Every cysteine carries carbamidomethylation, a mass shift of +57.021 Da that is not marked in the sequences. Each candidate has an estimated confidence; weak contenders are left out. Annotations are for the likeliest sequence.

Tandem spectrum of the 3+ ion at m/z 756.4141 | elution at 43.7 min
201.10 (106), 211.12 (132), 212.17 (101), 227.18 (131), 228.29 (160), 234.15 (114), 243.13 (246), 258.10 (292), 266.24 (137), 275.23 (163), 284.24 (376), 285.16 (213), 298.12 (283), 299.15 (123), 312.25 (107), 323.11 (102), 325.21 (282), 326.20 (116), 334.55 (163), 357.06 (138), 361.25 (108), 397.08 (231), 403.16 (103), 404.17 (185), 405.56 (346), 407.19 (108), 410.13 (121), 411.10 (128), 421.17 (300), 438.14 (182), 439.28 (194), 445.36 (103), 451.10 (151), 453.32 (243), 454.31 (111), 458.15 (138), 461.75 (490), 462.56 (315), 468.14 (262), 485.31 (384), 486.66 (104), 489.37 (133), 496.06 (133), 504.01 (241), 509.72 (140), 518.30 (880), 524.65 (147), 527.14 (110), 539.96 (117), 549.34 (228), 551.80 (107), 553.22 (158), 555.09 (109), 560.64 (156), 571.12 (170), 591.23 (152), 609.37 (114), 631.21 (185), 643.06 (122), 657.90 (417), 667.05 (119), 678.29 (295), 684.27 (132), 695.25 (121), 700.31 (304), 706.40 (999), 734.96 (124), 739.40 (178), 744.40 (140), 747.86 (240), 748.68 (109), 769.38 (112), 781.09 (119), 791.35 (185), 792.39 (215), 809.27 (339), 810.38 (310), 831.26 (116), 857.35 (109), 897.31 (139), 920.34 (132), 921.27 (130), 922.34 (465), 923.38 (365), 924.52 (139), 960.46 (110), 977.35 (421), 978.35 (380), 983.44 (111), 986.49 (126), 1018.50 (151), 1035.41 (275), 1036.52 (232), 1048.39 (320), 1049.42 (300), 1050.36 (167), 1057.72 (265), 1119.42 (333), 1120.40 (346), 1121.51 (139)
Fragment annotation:
m/z 243.13: b2 or b4 2+
m/z 284.24: y2
m/z 357.06: b3
m/z 405.56: b7 2+ or y11-H2O 3+
m/z 421.17: y3
m/z 461.75: b8 2+
m/z 468.14: b4-NH3
m/z 485.31: b4
m/z 518.30: b9 2+
m/z 549.34: y4
m/z 678.29: y5
m/z 695.25: b6
m/z 791.35: y6
m/z 809.27: b7
m/z 920.34: y7
m/z 922.34: b8
m/z 977.35: y8
m/z 1018.50: b9-NH3
m/z 1035.41: b9
m/z 1048.39: y9
m/z 1119.42: y10
Candidates, best first: {"KNNQPINILLAAGELEQHHK": 0.99}
Modified residues: none | Elemental formula: C99H163N31O30 | Matched intensity: 32% | Bonds covered: 15 of 19 | Species: Bacillus subtilis

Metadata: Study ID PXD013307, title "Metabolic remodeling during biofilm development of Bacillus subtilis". Sampled organism(s): Bacillus subtilis subsp. subtilis NCIB 3610 = ATCC 6051 = DSM 10. Sample conditions: strain: NCIB 3610; material: pellicle biofilm cells; time: 32 h. Enzymatic digestion was performed using trypsin. For these spectra the fragmentation method was HCD. MS2 resolution: low (0.5 m/z tolerance).